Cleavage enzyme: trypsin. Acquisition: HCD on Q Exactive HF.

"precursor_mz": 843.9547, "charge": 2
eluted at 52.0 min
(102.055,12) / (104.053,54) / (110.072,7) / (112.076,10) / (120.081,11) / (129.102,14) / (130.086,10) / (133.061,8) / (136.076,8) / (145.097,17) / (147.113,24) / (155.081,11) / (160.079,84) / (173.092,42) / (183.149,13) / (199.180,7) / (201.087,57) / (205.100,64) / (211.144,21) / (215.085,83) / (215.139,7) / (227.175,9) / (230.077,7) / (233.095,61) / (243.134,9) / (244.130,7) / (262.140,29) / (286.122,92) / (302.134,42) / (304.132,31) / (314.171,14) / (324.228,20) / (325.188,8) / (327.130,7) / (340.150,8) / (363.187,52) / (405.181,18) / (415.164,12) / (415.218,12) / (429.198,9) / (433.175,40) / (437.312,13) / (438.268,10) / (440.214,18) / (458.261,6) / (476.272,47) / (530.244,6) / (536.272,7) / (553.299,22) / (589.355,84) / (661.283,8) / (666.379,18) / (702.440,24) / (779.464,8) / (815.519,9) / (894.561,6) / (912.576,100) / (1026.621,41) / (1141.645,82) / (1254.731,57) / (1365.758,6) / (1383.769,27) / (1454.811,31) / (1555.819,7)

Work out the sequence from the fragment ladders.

For the precursor at m/z 843.9547 in charge state 2+, the neutral mass is 1685.895 Da.

y series | from C-terminus | start H2O + H+ (19.018):
y1 147.113: +128.095 = K
y2 262.140: +115.027 = D
y3 363.187: +101.047 = T
y4 476.272: +113.085 = L/I
y5 589.355: +113.083 = L/I
y6 702.440: +113.085 = L/I
y7 815.519: +113.079 = L/I
y8 912.576: +97.057 = P
y9 1026.621: +114.045 = N
y10 1141.645: +115.024 = D
y11 1254.731: +113.086 = L/I
y12 1383.769: +129.038 = E
y13 1454.811: +71.042 = A
From the final y ion to the full peptide (MH+): 232.09 = a gap that could be M + T

The b series goes from the N-terminus, and its starting value is a proton (1.007):
b2 233.095: +232.088 = a gap that could be M + T
b3 304.132: +71.037 = A
b4 433.175: +129.043 = E
b6 661.283: +228.108 = a gap that could be D + L/I, or E + V, or M + P

So far the sequence reads (232.088 Da)AELDNPLLLLTDK, with masses in place of the unread parts. Each L may be isoleucine.

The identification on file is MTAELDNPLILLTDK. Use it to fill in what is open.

Gap 232.088 -> MT (232.088)
Peptide mass: 1685.891 Da (calculated).

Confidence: high
Peaks accounted for:
immonium E 102.06
immonium M 104.05
y1-H2O 129.10
y1-NH3 130.09
int(TA-CO) 145.10
y1 147.11
int(TA-H2O) 155.08
int(TA) 173.09
int(PL-CO) 183.15
int(LI-CO) 199.18
int(AE) 201.09
a2 205.10
int(PL) 211.14
b2-H2O 215.09
int(LT) 215.14
int(LI) 227.18
int(DN) 230.08
b2 233.10
int(EL) 243.13
y2-H2O 244.13
y2 262.14
b3-H2O 286.12
int(TAE) 302.13
b3 304.13
int(AEL) 314.17
int(PLI) 324.23
int(NPL) 325.19
int(DNP) 327.13
y3 363.19
a4 405.18
b4-H2O 415.16
int(TAEL) 415.22
int(AELD) 429.20
b4 433.18
int(PLIL) 437.31
int(NPLI) 438.27
int(LDNP) 440.21
y4-H2O 458.26
y4 476.27
y5 589.36
b6 661.28
y6 702.44
y7 815.52
y8-H2O 894.56
y8 912.58
y9 1026.62
y10 1141.65
y11 1254.73
y12-H2O 1365.76
y12 1383.77
y13 1454.81